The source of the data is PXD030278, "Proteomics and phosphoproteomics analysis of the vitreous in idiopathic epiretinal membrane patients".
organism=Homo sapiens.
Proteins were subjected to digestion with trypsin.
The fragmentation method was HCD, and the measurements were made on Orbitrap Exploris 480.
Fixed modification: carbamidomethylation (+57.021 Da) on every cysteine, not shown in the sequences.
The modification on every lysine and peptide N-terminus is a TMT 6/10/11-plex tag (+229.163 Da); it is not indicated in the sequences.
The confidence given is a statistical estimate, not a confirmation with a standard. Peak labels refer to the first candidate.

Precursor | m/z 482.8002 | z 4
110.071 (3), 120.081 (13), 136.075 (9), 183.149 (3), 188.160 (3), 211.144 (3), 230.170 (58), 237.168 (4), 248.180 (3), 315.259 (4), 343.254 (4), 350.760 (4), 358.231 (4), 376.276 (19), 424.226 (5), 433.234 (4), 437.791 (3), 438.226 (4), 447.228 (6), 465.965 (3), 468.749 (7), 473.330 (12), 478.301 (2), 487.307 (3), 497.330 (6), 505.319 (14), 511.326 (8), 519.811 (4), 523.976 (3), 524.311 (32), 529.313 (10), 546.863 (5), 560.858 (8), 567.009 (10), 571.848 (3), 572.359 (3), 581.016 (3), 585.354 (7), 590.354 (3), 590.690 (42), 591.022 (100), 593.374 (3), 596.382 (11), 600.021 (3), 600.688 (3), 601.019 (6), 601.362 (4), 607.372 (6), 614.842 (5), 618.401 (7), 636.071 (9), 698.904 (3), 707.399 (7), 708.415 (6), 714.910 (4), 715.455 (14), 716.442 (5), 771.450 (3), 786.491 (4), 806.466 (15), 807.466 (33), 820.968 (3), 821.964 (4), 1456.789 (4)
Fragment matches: none made
Matches: unidentified